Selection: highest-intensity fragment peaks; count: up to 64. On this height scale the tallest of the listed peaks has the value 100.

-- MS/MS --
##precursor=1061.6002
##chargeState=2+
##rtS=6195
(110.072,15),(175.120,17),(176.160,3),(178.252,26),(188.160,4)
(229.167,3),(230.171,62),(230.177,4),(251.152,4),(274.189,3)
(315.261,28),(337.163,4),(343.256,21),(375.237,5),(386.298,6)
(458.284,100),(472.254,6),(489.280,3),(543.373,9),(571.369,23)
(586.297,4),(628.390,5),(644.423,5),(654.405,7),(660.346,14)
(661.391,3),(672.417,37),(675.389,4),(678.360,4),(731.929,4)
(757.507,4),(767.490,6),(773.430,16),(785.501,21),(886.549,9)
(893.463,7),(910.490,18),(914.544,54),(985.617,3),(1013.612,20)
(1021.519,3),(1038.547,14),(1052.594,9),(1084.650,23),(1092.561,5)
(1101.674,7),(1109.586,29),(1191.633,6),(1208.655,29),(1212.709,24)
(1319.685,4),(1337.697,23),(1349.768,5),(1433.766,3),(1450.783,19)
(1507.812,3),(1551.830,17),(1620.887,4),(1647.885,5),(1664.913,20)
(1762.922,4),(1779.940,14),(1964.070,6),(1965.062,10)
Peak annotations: 175.120 is y(1), 274.189 is y(2), 375.237 is y(3), 489.280 is y(4), 660.346 is y(6), 773.430 is y(7), 910.490 is y(8), 1038.547 is y(9), 1109.586 is y(10), 1208.655 is y(11), 1337.697 is y(12), 1450.783 is y(13), 1551.830 is y(14), 1664.913 is y(15), 1779.940 is y(16), 343.256 is b(1), 458.284 is b(2), 571.369 is b(3), 672.417 is b(4), 785.501 is b(5), 914.544 is b(6), 1013.612 is b(7), 1084.650 is b(8), 1212.709 is b(9), 1349.768 is b(10), 675.389 is b(10)++, 731.929 is b(11)++, 472.254 is y(4)-NH3, 586.297 is y(5)-NH3, 893.463 is y(8)-NH3, 1021.519 is y(9)-NH3, 1092.561 is y(10)-NH3, 1191.633 is y(11)-NH3, 1319.685 is y(12)-H2O, 1433.766 is y(13)-NH3, 1647.885 is y(15)-NH3, 1762.922 is y(16)-NH3, 654.405 is b(4)-H2O, 767.490 is b(5)-H2O, 315.261 is a(1), 543.373 is a(3), 644.423 is a(4), 757.507 is a(5), 886.549 is a(6), 985.617 is a(7), 1052.594 is p-H2O++, 251.152 is int(HL), 337.163 is int(AQH), 110.072 is immonium H, 230.171 is tag ion
Peptide candidates: {"(tmt)-IDLTLEVAQHLGNNTVR": 0.99}
Formula: C89[13C]4H157N26[15N]O29 | Theoretical neutral mass: 2121.1745 Da | Share of listed intensity explained: 90% | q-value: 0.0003 | Residues whose order the peaks leave open: G12-N13

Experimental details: Sample: Desulfitobacterium hafniense DCB-2. Conditions of this sample: strain: DCB-2; material: cells; extract: OFF-Gel peptide fraction; fraction: 05. Peptides were generated by digestion with trypsin. Recorded with HCD fragmentation (instrument: Orbitrap Fusion Lumos).